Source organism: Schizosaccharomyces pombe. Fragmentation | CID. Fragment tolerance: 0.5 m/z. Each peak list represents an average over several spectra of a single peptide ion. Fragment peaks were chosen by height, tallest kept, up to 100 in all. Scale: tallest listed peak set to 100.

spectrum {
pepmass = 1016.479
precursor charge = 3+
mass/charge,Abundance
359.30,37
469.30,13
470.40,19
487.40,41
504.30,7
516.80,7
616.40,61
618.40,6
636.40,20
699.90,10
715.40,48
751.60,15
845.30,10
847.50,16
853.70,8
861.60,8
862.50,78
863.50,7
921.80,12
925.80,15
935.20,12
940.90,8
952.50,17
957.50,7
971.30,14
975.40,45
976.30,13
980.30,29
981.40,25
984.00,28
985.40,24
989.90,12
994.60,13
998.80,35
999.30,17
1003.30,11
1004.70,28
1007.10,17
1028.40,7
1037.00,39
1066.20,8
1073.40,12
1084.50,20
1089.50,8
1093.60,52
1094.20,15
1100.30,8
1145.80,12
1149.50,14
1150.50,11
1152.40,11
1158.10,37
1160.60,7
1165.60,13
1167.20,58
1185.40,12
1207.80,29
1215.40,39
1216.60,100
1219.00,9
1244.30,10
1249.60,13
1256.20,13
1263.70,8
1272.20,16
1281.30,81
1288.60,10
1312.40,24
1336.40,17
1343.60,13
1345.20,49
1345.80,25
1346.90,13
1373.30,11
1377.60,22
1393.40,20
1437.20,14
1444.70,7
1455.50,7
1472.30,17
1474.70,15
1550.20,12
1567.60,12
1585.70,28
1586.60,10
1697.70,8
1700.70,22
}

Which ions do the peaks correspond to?
y3 359.30; y4-H2O 469.30; y4 487.40; y5 616.40; b5-H2O 618.40; b5 636.40; y6 715.40; y7 862.50; y7 M+1 863.50; y8 975.40; y8 M+1 976.30; b17++ 980.30; b8 985.40; b18++ 1037.00; b19-H2O++ 1084.50; b19++ 1093.60; y10 1145.80; y20++ 1149.50; b20-H2O++ 1158.10; b20++ 1167.20; b21-H2O++ 1207.80; b10 1215.40; b21++ 1216.60; y22++ 1256.20; b22-H2O++ 1272.20; b22++ 1281.30; b11 1343.60; b23++ 1345.20; b25++ 1437.20; b12-NH3 1455.50; b13 1585.70; b13 M+1 1586.60; b14 1700.70

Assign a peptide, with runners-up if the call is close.
1. M(ox)LYIVDSM(ox)TEQELDSDGLLFVEQPSR | 99%

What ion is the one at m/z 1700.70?
The ion b14 gives the peak at m/z 1700.70; it corresponds to the first 14 residues (MLYIVDSMTEQELD), charge 1+.

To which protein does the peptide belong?
Signal recognition particle subunit SRP54 (srp54, P21565), residues 373 to 398.

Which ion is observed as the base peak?
Assignment for m/z 1216.60: b21++, i.e. the first 21 residues (MLYIVDSMTEQELDSDGLLFV), charge 2+.

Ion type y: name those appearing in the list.
y3, y4, y5, y6, y7, y8, y10, y20 and y22.